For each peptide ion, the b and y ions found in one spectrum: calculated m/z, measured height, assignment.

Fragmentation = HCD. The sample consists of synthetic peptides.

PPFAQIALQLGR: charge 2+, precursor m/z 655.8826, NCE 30
- 175.119 (8) (y(1))
- 195.113 (8) (b(2))
- 232.140 (9) (y(2))
- 342.181 (15) (b(3))
- 345.224 (7) (y(3))
- 413.218 (16) (b(4))
- 473.283 (13) (y(4))
- 541.277 (18) (b(5))
- 586.367 (20) (y(5))
- 607.356 (100) (y(11)++)
- 654.361 (12) (b(6))
- 657.404 (61) (y(6))
- 725.398 (8) (b(7))
- 770.488 (43) (y(7))
- 838.482 (6) (b(8))
- 898.547 (38) (y(8))
- 966.541 (7) (b(9))
- 969.584 (55) (y(9))
- 1079.625 (2) (b(10))
- 1116.652 (42) (y(10))
- 1213.705 (35) (y(11))

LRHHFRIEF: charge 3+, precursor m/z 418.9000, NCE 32
- 166.086 (64) (y(1))
- 270.192 (59) (b(2))
- 272.659 (12) (b(4)++)
- 407.251 (71) (b(3))
- 424.244 (31) (b(6)++)
- 424.724 (45) (y(6)++)
- 544.310 (28) (b(4))
- 545.307 (33) (b(8)++)
- 564.314 (61) (y(4))
- 711.382 (100) (y(5))
- 848.441 (18) (y(6))

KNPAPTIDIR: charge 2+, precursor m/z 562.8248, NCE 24
- 175.119 (1) (y(1))
- 243.145 (17) (b(2))
- 288.203 (67) (y(2))
- 357.711 (3) (y(6)++)
- 393.229 (1) (y(7)++)
- 411.235 (10) (b(4))
- 441.756 (9) (y(8)++)
- 498.777 (24) (y(9)++)
- 714.414 (32) (y(6))
- 785.452 (4) (y(7))
- 837.446 (48) (b(8))
- 882.504 (100) (y(8))
- 996.547 (23) (y(9))

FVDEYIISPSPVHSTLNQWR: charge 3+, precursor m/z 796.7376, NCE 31
- 175.119 (16) (y(1))
- 247.144 (31) (b(2))
- 361.198 (2) (y(2))
- 362.171 (32) (b(3))
- 489.257 (3) (y(3))
- 491.214 (19) (b(4))
- 570.799 (3) (y(9)++)
- 603.300 (8) (y(4))
- 619.325 (59) (y(10)++)
- 654.277 (12) (b(5))
- 662.841 (18) (y(11)++)
- 711.368 (84) (y(12)++)
- 716.384 (9) (y(5))
- 754.884 (100) (y(13)++)
- 767.361 (9) (b(6))
- 811.426 (64) (y(14)++)
- 817.432 (17) (y(6))
- 867.968 (51) (y(15)++)
- 904.464 (45) (y(7))
- 949.500 (27) (y(16)++)
- 950.478 (16) (b(17)++)
- 1014.021 (13) (y(17)++)
- 1014.507 (8) (b(18)++)
- 1041.522 (40) (y(8))
- 1071.534 (32) (y(18)++)
- 1140.591 (4) (y(9))
- 1237.644 (24) (y(10))
- 1324.676 (4) (y(11))
- 1421.728 (28) (y(12))
- 1508.760 (14) (y(13))
- 1621.844 (3) (y(14))

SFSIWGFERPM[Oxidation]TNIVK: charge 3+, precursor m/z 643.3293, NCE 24
- 147.113 (11) (y(1))
- 235.108 (17) (b(2))
- 322.140 (16) (b(3))
- 435.224 (5) (b(4))
- 552.298 (5) (y(9)++)
- 625.832 (4) (y(10)++)
- 654.342 (57) (y(11)++)
- 721.391 (4) (y(6))
- 747.382 (100) (y(12)++)
- 803.924 (22) (y(13)++)
- 818.444 (4) (y(7))
- 847.440 (79) (y(14)++)

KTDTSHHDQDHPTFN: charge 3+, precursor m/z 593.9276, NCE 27
- 133.061 (22) (y(1))
- 280.129 (31) (y(2))
- 404.191 (13) (b(7)++)
- 461.704 (9) (b(8)++)
- 478.230 (40) (y(4))
- 555.734 (22) (y(9)++)
- 583.247 (12) (b(10)++)
- 651.777 (71) (b(11)++)
- 670.315 (17) (b(6))
- 718.303 (12) (y(12)++)
- 750.827 (22) (b(13)++)
- 775.816 (21) (y(13)++)
- 824.361 (14) (b(14)++)
- 826.340 (100) (y(14)++)
- 858.374 (7) (y(7))
- 973.401 (11) (y(8))

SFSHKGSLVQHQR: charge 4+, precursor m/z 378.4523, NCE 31
- 175.119 (32) (y(1))
- 220.622 (17) (y(3)++)
- 235.108 (14) (b(2))
- 282.149 (1) (b(8)+++)
- 284.651 (4) (y(4)++)
- 303.178 (45) (y(2))
- 315.171 (1) (b(9)+++)
- 334.185 (13) (y(5)++)
- 351.537 (2) (y(9)+++)
- 357.858 (1) (b(10)+++)
- 390.727 (6) (y(6)++)
- 397.223 (34) (y(10)+++)
- 422.719 (2) (b(8)++)
- 426.234 (49) (y(11)+++)
- 434.243 (8) (y(7)++)
- 440.236 (100) (y(3))
- 462.754 (30) (y(8)++)
- 472.253 (2) (b(9)++)
- 475.257 (12) (y(12)+++)
- 526.802 (60) (y(9)++)
- 568.295 (95) (y(4))
- 595.331 (9) (y(10)++)
- 638.847 (5) (y(11)++)
- 644.315 (4) (b(6))
- 667.363 (33) (y(5))
- 780.448 (4) (y(6))
- 844.431 (1) (b(8))
- 867.480 (4) (y(7))
- 924.501 (18) (y(8))
- 1052.596 (2) (y(9))

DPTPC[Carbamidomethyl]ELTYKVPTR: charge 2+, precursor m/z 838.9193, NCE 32
- 175.119 (3) (y(1))
- 213.087 (9) (b(2))
- 276.167 (1) (y(2))
- 314.135 (16) (b(3))
- 373.219 (28) (y(3))
- 411.187 (1) (b(4))
- 472.288 (11) (y(4))
- 489.293 (1) (y(8)++)
- 553.814 (1) (y(9)++)
- 571.218 (1) (b(5))
- 600.383 (7) (y(5))
- 633.829 (6) (y(10)++)
- 682.356 (100) (y(11)++)
- 700.261 (2) (b(6))
- 732.879 (14) (y(12)++)
- 763.446 (10) (y(6))
- 781.406 (28) (y(13)++)
- 813.345 (2) (b(7))
- 864.494 (16) (y(7))
- 914.392 (1) (b(8))
- 977.578 (12) (y(8))
- 1077.456 (1) (b(9))
- 1106.620 (11) (y(9))
- 1205.551 (1) (b(10))
- 1266.651 (6) (y(10))
- 1304.619 (3) (b(11))
- 1363.704 (34) (y(11))
- 1464.752 (3) (y(12))

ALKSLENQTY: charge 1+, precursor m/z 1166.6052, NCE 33
- 182.081 (5) (y(1))
- 185.128 (10) (b(2))
- 313.223 (30) (b(3))
- 400.255 (58) (b(4))
- 411.187 (11) (y(3))
- 513.340 (49) (b(5))
- 642.382 (100) (b(6))
- 756.425 (54) (b(7))
- 767.357 (9) (y(6))
- 854.389 (7) (y(7))
- 884.484 (55) (b(8))
- 982.484 (41) (y(8))
- 985.531 (36) (b(9))